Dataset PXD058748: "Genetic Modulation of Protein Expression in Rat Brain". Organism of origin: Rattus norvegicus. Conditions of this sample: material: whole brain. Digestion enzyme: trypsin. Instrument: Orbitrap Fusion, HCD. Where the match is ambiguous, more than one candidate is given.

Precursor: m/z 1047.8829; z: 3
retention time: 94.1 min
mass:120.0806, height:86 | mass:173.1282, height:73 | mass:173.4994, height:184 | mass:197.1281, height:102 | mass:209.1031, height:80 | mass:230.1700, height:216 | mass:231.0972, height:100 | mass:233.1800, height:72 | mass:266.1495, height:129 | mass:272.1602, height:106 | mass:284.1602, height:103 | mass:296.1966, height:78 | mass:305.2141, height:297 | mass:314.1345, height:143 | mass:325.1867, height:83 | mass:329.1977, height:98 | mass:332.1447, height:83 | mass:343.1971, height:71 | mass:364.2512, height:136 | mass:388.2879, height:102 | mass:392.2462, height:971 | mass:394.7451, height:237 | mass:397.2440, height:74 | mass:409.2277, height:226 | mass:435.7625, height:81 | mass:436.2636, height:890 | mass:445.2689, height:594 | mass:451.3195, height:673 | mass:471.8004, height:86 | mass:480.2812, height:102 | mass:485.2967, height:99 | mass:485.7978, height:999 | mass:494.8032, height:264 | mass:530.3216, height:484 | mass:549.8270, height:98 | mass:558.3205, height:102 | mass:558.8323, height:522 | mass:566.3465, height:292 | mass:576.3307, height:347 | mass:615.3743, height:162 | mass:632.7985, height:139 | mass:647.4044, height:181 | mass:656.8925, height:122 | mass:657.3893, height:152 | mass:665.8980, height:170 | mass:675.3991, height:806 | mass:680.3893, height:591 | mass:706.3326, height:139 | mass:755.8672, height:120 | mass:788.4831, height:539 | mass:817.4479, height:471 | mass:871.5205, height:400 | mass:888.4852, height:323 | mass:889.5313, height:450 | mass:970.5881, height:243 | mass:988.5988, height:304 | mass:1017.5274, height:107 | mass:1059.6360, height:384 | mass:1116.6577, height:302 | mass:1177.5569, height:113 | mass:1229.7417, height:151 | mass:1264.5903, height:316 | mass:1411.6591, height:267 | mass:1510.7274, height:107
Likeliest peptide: [TMTpro]-SPSVLTVAGLTETAVFSC[Carbamidomethyl]EAHNDK[TMTpro]
Certainty: very strong, 99%
PTMs: a TMTpro tag on the N-terminus, carbamidomethylation on C18 and a TMTpro tag on K24
Chemical formula: C124[13C]14H223N31[15N]4O45S
Precursor mass error: -1.3 ppm
Share of listed intensity explained: 64%
Cleavages seen: 19 of 23
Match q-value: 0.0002
Organism: Rattus norvegicus
Order not fixed by the main ion series: P2-S3, T11-A14
Fragment assignments:
mass:120.0806, height:86, annotation:imm F | mass:173.1282, height:73, annotation:unknown | mass:173.4994, height:184, annotation:unknown | mass:197.1281, height:102, annotation:unknown | mass:209.1031, height:80, annotation:int. AH | mass:230.1700, height:216, annotation:unknown | mass:231.0972, height:100, annotation:int. TE | mass:233.1800, height:72, annotation:unknown | mass:266.1495, height:129, annotation:int. PSV-H2O | mass:272.1602, height:106, annotation:int. TVA | mass:284.1602, height:103, annotation:int. PSV | mass:296.1966, height:78, annotation:unknown | mass:305.2141, height:297, annotation:whole tag | mass:314.1345, height:143, annotation:int. TET-H2O | mass:325.1867, height:83, annotation:unknown | mass:329.1977, height:98, annotation:unknown | mass:332.1447, height:83, annotation:int. TET | mass:343.1971, height:71, annotation:int. AGLT | mass:364.2512, height:136, annotation:a1+ | mass:388.2879, height:102, annotation:unknown | mass:392.2462, height:971, annotation:b1+ | mass:394.7451, height:237, annotation:unknown | mass:397.2440, height:74, annotation:int. PSVL | mass:409.2277, height:226, annotation:y4++ | mass:435.7625, height:81, annotation:unknown | mass:436.2636, height:890, annotation:unknown | mass:445.2689, height:594, annotation:unknown | mass:451.3195, height:673, annotation:y1+ | mass:471.8004, height:86, annotation:unknown | mass:480.2812, height:102, annotation:unknown | mass:485.2967, height:99, annotation:unknown | mass:485.7978, height:999, annotation:unknown | mass:494.8032, height:264, annotation:unknown | mass:530.3216, height:484, annotation:unknown | mass:549.8270, height:98, annotation:unknown | mass:558.3205, height:102, annotation:b3-H2O+ | mass:558.8323, height:522, annotation:unknown | mass:566.3465, height:292, annotation:y2+ | mass:576.3307, height:347, annotation:b3+ | mass:615.3743, height:162, annotation:unknown | mass:632.7985, height:139, annotation:y8++ | mass:647.4044, height:181, annotation:a4+ | mass:656.8925, height:122, annotation:unknown | mass:657.3893, height:152, annotation:b4-H2O+ | mass:665.8980, height:170, annotation:unknown | mass:675.3991, height:806, annotation:b4+ | mass:680.3893, height:591, annotation:y3+ | mass:706.3326, height:139, annotation:y9++ | mass:755.8672, height:120, annotation:y10++ | mass:788.4831, height:539, annotation:b5+ | mass:817.4479, height:471, annotation:y4+ | mass:871.5205, height:400, annotation:b6-H2O+ | mass:888.4852, height:323, annotation:y5+ | mass:889.5313, height:450, annotation:b6+ | mass:970.5881, height:243, annotation:b7-H2O+ | mass:988.5988, height:304, annotation:b7+ | mass:1017.5274, height:107, annotation:y6+ | mass:1059.6360, height:384, annotation:b8+ | mass:1116.6577, height:302, annotation:b9+ | mass:1177.5569, height:113, annotation:y7+ | mass:1229.7417, height:151, annotation:b10+ | mass:1264.5903, height:316, annotation:y8+ | mass:1411.6591, height:267, annotation:y9+ | mass:1510.7274, height:107, annotation:y10+